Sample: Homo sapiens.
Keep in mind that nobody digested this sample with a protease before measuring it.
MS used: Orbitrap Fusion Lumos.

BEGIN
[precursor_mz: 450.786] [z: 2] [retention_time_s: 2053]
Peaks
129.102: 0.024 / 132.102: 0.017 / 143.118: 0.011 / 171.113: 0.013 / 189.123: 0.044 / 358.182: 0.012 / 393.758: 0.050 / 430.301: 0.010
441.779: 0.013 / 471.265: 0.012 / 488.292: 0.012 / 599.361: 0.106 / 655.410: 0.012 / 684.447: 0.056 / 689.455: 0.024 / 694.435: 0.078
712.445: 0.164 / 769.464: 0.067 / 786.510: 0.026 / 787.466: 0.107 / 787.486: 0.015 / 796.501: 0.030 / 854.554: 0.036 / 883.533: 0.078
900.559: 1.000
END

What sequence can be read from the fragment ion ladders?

Neutral mass 899.557 Da (precursor m/z 450.786, 2+).

y ions read from the C-terminal end; the starting point is water plus a proton (19.018):
y1 132.102: +113.084 = L/I
y2 189.123: +57.021 = G
y4 430.301: +241.178 = possibly K + L/I (order not shown)
y(n) 786.510: +356.209 = an open gap
Between the last y ion and the whole peptide (MH+): 114.05 = N

The b series is read from the N-terminus and starts from a proton (1.007):
b(n) 358.182: +357.175 = an open gap
b(n) 471.265: +113.083 = L/I
b(n) 599.361: +128.096 = K
b(n) 712.445: +113.084 = L/I
b(n) 769.464: +57.019 = G
Spacing between the final b ion and MH+ minus water: 113.09 = L/I

The complement of y 786.510 lies 243.12 from b 358.182: possibly D + K, or G + W, or R + S (order not shown)

Reading, N- to C-terminus: N[gap 243.12]LKLGL (unresolved stretches are given as masses). I and L are not distinguished.

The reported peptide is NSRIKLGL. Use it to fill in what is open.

243.12 = SR (calculated 243.133)
The peptide's calculated mass is 899.555 Da.

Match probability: 85%
Also possible: NSRIKLGI [15%]
Peak assignments for the first candidate: y1 at 132.102; y2-H2O at 171.113; y2 at 189.123; b3 at 358.182; y7^2+ at 393.758; y4 at 430.301; precursor-H2O^2+ at 441.779; b4 at 471.265; b5 at 599.361; a6 at 684.447; b6-H2O at 694.435; b6 at 712.445; b7 at 769.464; y7 at 786.510; precursor at 900.559